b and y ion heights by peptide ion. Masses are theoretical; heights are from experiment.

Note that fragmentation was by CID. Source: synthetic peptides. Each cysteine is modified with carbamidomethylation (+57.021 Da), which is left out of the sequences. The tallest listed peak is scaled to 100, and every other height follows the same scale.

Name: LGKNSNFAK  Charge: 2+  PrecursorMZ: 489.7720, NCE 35
147.11 -- 3 [y1]
171.11 -- 3 [b2]
218.15 -- 8 [y2]
283.65 -- 1 [y5++]
307.67 -- 1 [b6++]
365.22 -- 8 [y3]
381.20 -- 1 [b7++]
404.72 -- 64 [y7++]
413.25 -- 37 [b4]
416.72 -- 3 [b8++]
433.23 -- 100 [y8++]
479.26 -- 15 [y4]
500.28 -- 3 [b5]
566.29 -- 43 [y5]
614.33 -- 9 [b6]
761.39 -- 9 [b7]
808.43 -- 10 [y7]
832.43 -- 15 [b8]
865.45 -- 14 [y8]

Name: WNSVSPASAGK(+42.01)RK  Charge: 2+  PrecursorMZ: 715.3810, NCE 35
301.13 -- 12 [b2]
303.21 -- 2 [y2]
388.16 -- 10 [b3]
428.75 -- 8 [y8++]
472.27 -- 13 [y9++]
473.32 -- 3 [y3]
487.23 -- 4 [b4]
521.80 -- 6 [y10++]
530.34 -- 11 [y4]
565.32 -- 37 [y11++]
574.26 -- 3 [b5]
601.38 -- 11 [y5]
622.34 -- 16 [y12++]
642.33 -- 4 [b12++]
671.31 -- 5 [b6]
688.41 -- 18 [y6]
742.35 -- 2 [b7]
759.45 -- 5 [y7]
829.38 -- 1 [b8]
856.50 -- 100 [y8]
900.42 -- 1 [b9]
943.53 -- 99 [y9]
1042.60 -- 16 [y10]
1127.55 -- 1 [b11]
1129.63 -- 20 [y11]
1243.68 -- 1 [y12]
1283.65 -- 4 [b12]

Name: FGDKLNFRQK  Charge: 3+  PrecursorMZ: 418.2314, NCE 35
147.11 -- 5 [y1]
205.10 -- 5 [b2]
289.67 -- 2 [y4++]
320.12 -- 4 [b3]
338.18 -- 4 [b6++]
346.70 -- 5 [y5++]
403.24 -- 22 [y6++]
411.71 -- 19 [b7++]
431.27 -- 3 [y3]
448.22 -- 3 [b4]
467.29 -- 27 [y7++]
489.76 -- 7 [b8++]
524.80 -- 37 [y8++]
553.79 -- 100 [b9++]
561.30 -- 4 [b5]
578.34 -- 5 [y4]
675.35 -- 3 [b6]
692.38 -- 3 [y5]
805.47 -- 3 [y6]

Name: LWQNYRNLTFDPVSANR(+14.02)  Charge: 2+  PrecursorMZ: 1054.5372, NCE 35
657.37 -- 82 [y6]
772.39 -- 2 [y7]
861.44 -- 2 [b6]
919.46 -- 1 [y8]
975.48 -- 2 [b7]
1020.51 -- 2 [y9]
1133.59 -- 2 [y10]
1189.61 -- 1 [b9]
1247.64 -- 3 [y11]
1336.68 -- 3 [b10]
1451.71 -- 100 [b11]
1647.83 -- 2 [b13]
1919.94 -- 1 [b16]

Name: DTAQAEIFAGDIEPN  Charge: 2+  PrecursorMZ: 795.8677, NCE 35
230.11 -- 6 [y2]
359.16 -- 5 [y3]
416.18 -- 3 [b4]
472.24 -- 3 [y4]
487.21 -- 5 [b5]
587.27 -- 6 [y5]
616.26 -- 29 [b6]
644.29 -- 34 [y6]
715.33 -- 35 [y7]
729.34 -- 100 [b7]
862.39 -- 51 [y8]
876.41 -- 25 [b8]
947.45 -- 26 [b9]
975.48 -- 37 [y9]
1004.47 -- 8 [b10]
1104.52 -- 8 [y10]
1119.50 -- 6 [b11]
1175.56 -- 8 [y11]
1232.58 -- 12 [b12]
1361.62 -- 40 [b13]

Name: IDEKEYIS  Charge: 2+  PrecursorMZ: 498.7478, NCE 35
219.13 -- 5 [y2]
229.12 -- 18 [b2]
358.16 -- 5 [b3]
382.20 -- 1 [y3]
389.68 -- 5 [b6++]
446.23 -- 100 [b7++]
486.26 -- 3 [b4]
615.30 -- 4 [b5]
639.33 -- 8 [y5]
768.38 -- 35 [y6]
778.36 -- 58 [b6]
883.40 -- 15 [y7]
891.45 -- 76 [b7]